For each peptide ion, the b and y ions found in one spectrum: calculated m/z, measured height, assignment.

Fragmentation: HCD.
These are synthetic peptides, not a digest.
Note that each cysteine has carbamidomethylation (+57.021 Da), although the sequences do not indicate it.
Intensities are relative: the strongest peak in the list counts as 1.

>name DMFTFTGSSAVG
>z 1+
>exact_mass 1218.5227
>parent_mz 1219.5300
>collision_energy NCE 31
mass/charge	abundance	Ion
247.075	0.983	b2
394.143	0.678	b3
495.191	1.000	b4
642.259	0.339	b5
743.307	0.559	b6
887.360	0.271	b8
$$$$

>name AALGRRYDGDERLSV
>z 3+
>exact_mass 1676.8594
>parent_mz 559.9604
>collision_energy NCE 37
mass/charge	abundance	Ion
118.086	0.070	y1
143.081	0.170	b2
205.118	0.140	y2
256.166	0.020	b3
313.198	0.120	b6++
394.730	0.010	b7++
452.243	1.000	b8++
474.303	0.060	y4
480.754	0.030	b9++
538.268	0.720	b10++
602.789	0.130	b11++
603.346	0.410	y5
605.297	0.030	y10++
711.858	0.010	y12++
718.373	0.020	y6
737.381	0.010	b13++
768.400	0.010	y13++
775.394	0.240	y7
890.421	0.030	y8
1053.485	0.020	y9
$$$$

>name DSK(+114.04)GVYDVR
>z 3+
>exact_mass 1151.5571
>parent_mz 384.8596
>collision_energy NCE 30
mass/charge	abundance	Ion
175.119	0.150	y1
203.066	0.050	b2
274.187	1.000	y2
276.642	0.050	y4++
326.177	0.020	y5++
389.214	0.340	y3
445.204	0.030	b3
502.226	0.050	b4
552.278	0.430	y4
601.294	0.020	b5
651.346	0.040	y5
708.367	0.130	y6
$$$$

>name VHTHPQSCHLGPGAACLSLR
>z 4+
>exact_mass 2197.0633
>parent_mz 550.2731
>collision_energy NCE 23
mass/charge	abundance	Ion
324.679	0.428	y5++
360.197	0.143	y6++
375.235	0.571	y3
418.865	0.143	b11+++
472.753	0.571	y9++
475.241	0.286	b4
488.319	0.714	y4
493.902	0.714	b14+++
501.263	0.286	y10++
517.581	0.571	b15+++
542.741	0.428	b9++
570.924	0.143	b16+++
575.284	1.000	y16+++
599.283	0.143	b10++
627.793	0.286	b11++
648.350	0.714	y5
654.653	0.428	y18+++
700.353	0.143	b6
719.387	0.286	y6
740.349	1.000	b14++
775.868	1.000	b15++
855.883	0.286	b16++
$$$$

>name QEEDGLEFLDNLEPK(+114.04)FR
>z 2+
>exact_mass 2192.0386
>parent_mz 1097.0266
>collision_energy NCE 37
mass/charge	abundance	Ion
175.119	0.150	y1
258.108	0.080	b2
322.187	0.060	y2
387.151	0.030	b3
502.178	0.020	b4
564.325	0.030	y3
661.378	1.000	y4
790.421	0.170	y5
903.505	0.130	y6
1017.548	0.530	y7
1132.575	0.340	y8
1245.659	0.310	y9
1392.727	0.350	y10
1521.770	0.210	y11
1634.854	0.020	y12
1691.875	0.090	y13
1806.902	0.020	y14
$$$$

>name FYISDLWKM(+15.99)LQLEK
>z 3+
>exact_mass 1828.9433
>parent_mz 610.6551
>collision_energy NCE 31
mass/charge	abundance	Ion
147.113	0.110	y1
276.155	0.070	y2
311.139	0.260	b2
389.239	0.080	y3
517.298	0.040	y4
546.299	0.040	y8++
602.842	0.080	y9++
630.382	0.060	y5
660.355	0.080	y10++
703.871	0.420	y11++
760.413	1.000	y12++
777.417	0.090	y6
841.945	0.310	y13++
905.512	0.100	y7
1091.592	0.080	y8
$$$$

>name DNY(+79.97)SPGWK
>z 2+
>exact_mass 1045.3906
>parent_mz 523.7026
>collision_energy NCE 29
mass/charge	abundance	Ion
147.113	0.260	y1
230.077	0.300	b2
333.192	0.140	y2
390.214	0.190	y3
466.189	0.080	y7++
473.107	0.180	b3
487.266	1.000	y4
560.139	0.020	b4
574.298	0.440	y5
817.328	0.760	y6
931.371	0.020	y7
$$$$

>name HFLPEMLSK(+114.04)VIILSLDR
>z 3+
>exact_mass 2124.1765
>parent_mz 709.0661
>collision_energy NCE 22
mass/charge	abundance	Ion
175.119	0.100	y1
285.135	0.240	b2
290.146	0.080	y2
398.219	0.300	b3
403.230	0.150	y3
434.723	0.070	b7++
478.239	0.030	b8++
490.262	0.590	y4
585.864	0.170	y9++
599.308	0.130	b9++
603.346	0.640	y5
624.314	0.150	b5
629.380	0.240	y10++
648.842	0.400	b10++
685.922	0.070	y11++
705.384	0.650	b11++
716.430	1.000	y6
751.442	0.060	y12++
755.354	0.270	b6
761.926	0.510	b12++
818.468	0.400	b13++
829.514	0.940	y7
861.984	0.070	b14++
864.490	0.220	y14++
868.439	0.780	b7
921.032	0.220	y15++
928.583	0.460	y8
955.471	0.220	b8
976.040	0.060	b16++
994.566	0.090	y16++
1170.720	0.030	y9
1257.753	0.050	y10
$$$$

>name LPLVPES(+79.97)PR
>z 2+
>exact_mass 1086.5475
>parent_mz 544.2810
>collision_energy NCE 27
mass/charge	abundance	Ion
175.119	0.040	y1
211.144	0.380	b2
272.172	0.300	y2
324.228	0.260	b3
333.136	0.060	y5++
423.297	0.290	b4
439.170	0.030	y3
487.739	0.580	y8++
665.265	1.000	y5
764.334	0.210	y6
877.418	0.230	y7
974.471	0.060	y8
$$$$

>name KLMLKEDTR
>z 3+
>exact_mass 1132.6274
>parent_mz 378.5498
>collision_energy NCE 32
mass/charge	abundance	Ion
175.119	0.130	y1
242.186	0.070	b2
276.167	1.000	y2
324.669	0.090	y5++
373.227	0.030	b3
381.211	0.070	y6++
391.194	0.140	y3
446.731	0.070	y7++
486.311	0.020	b4
503.273	0.040	y8++
520.236	0.300	y4
648.331	0.240	y5
761.415	0.180	y6
892.456	0.030	y7
$$$$